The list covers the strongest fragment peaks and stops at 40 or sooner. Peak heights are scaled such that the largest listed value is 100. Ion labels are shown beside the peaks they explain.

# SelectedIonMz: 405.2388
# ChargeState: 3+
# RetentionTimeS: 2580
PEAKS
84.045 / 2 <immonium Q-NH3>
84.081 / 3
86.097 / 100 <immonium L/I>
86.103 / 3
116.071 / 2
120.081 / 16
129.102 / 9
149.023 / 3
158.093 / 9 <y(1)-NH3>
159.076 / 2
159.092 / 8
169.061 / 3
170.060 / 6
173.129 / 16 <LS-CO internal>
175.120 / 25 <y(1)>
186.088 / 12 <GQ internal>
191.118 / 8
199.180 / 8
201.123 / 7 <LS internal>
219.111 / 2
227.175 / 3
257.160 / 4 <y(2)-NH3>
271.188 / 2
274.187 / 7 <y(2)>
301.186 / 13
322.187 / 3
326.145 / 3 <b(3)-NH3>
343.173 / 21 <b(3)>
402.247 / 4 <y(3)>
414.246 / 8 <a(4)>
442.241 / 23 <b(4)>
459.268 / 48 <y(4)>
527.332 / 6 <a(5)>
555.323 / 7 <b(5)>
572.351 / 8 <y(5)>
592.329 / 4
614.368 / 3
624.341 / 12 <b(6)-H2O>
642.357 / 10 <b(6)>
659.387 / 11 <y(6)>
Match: ARDVLSLGQVR
Certainty: 99%
PTMs: none | Chemical formula: C51H92N18O16 | Precursor mass error: +0.6 ppm | Matched intensity: 77% | Residues the ladder does not order: A1-D3

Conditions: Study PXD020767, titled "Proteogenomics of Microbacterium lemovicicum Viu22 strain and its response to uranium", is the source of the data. Sample species: Microbacterium sp. LEw-1055. Sample conditions: strain: Viu22. Cleaved with trypsin. MS used: Q Exactive HF.